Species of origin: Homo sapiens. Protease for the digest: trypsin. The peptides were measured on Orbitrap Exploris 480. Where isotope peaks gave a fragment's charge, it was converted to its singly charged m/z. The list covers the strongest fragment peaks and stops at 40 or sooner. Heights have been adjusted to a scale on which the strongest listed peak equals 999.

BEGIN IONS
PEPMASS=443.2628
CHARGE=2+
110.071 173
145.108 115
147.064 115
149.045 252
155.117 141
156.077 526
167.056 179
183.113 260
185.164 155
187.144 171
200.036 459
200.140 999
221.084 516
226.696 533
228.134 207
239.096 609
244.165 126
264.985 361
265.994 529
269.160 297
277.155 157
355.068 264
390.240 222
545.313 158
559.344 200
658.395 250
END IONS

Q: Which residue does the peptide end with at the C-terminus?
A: Histidine, written H.

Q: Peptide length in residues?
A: 7 residues.

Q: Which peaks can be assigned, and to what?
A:
| m/z | ion |
|---|---|
| 156.077 | y(1) |
| 269.160 | y(2) |
| 545.313 | y(4) |
| 658.395 | y(5) |
| 228.134 | b(2) |
| 200.140 | a(2) |
| 390.240 | internal ILY |
| 110.071 | H immonium |

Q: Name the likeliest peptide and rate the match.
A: NILYLLH [strong]